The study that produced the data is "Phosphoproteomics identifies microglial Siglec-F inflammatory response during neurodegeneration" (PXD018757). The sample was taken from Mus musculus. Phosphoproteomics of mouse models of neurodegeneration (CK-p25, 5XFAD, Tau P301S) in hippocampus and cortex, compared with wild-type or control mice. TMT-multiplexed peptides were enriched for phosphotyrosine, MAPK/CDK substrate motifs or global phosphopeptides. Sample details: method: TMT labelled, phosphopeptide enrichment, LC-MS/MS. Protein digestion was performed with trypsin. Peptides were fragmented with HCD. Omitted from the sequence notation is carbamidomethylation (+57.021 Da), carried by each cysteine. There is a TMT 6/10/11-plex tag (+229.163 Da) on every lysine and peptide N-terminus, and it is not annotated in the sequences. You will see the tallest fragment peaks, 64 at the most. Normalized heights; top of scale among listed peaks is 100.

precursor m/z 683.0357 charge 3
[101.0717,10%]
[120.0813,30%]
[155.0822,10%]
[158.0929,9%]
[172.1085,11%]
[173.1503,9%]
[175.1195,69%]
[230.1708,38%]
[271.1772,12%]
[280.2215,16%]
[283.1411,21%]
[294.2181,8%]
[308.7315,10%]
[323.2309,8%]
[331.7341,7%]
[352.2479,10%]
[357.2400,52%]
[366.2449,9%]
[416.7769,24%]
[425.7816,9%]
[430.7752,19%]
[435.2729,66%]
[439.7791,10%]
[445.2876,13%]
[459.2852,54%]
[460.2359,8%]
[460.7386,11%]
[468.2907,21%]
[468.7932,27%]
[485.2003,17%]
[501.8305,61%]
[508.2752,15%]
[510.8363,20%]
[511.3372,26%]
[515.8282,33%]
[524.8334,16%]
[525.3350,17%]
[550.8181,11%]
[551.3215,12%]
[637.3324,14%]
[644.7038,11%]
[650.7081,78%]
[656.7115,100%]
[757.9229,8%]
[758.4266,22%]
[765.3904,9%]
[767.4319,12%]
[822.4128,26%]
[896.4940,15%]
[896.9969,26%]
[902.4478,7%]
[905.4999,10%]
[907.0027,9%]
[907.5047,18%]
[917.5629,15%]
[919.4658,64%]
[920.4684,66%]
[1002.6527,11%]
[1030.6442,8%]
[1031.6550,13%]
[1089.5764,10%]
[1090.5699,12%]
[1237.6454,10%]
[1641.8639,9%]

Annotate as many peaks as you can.
101.0717  Q immonium
120.0813  F immonium
158.0929  y(1)-NH3
175.1195  y(1)
230.1708  cleaved tag
271.1772  y(2)-NH3
283.1411  int. PGQ
294.2181  b(1)++
357.2400  b(3)-H3PO4++
430.7752  b(4)-H3PO4++
435.2729  y(3)
459.2852  b(5)-H3PO4++
460.2359  y(8)++
485.2003  int. PGQSD
508.2752  b(5)++
515.8282  b(6)-H3PO4++
637.3324  y(5)
757.9229  b(11)-H3PO4++
765.3904  y(6)
822.4128  y(7)
902.4478  y(8)-NH3
917.5629  b(5)-H3PO4
919.4658  y(8)
920.4684  y(8) 13C
1030.6442  b(6)-H3PO4
1089.5764  y(10)

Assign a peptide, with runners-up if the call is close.
KGS(ph)FGLPGQSDFLR - secure

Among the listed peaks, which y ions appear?
y1, y3, y5, y6, y7, y8 and y10.

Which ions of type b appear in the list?
b1 and b5.

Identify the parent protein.
Membrane-associated phosphatidylinositol transfer protein 2 (Pitpnm2, Q6ZPQ6), residues 1261 to 1274.

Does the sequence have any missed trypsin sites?
Yes: after K1 (1 in all).